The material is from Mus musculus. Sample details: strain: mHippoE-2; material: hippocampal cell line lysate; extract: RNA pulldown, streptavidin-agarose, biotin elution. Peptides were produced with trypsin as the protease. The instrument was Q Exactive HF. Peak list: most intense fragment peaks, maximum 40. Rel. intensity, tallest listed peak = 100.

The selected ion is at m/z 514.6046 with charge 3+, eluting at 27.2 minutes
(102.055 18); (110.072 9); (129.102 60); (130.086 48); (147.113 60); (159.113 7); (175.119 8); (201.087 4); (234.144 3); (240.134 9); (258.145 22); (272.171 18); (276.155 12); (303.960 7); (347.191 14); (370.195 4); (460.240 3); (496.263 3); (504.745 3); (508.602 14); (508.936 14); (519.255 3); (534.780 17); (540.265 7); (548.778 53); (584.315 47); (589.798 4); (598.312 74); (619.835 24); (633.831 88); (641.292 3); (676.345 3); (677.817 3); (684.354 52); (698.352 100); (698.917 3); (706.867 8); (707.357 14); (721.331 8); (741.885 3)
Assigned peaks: 147.11 is y1 | 276.16 is y2 | 347.19 is y3 | 370.20 is b6++ | 548.78 is b10++ | 598.31 is b11++ | 633.83 is b12++ | 698.35 is b13++ | 129.10 is y1-H2O | 130.09 is y1-NH3 | 258.15 is y2-H2O | 584.32 is y11-H2O++ | 496.26 is b4-NH3 | 504.75 is b9-NH3++ | 540.27 is b10-NH3++ | 589.80 is b11-NH3++ | 508.60 is parent-H2O+++ | 201.09 is internal AE | 102.06 is imm. E | 508.94 is parent-H2O+++ iso1
Shortlist:
- RAERPETQGAVAEK (fairly confident)
Molecular formula: C63H108N22O23
Precursor mass error: -2.5 ppm
Intensity explained: 76%
Backbone bonds with an ion: 5 of 13
Source protein: Ras and Rab interactor 1 (Rin1, Q921Q7)
Residues: 692-705
Species: Mus musculus
Precursor neutral mass: 1540.792 Da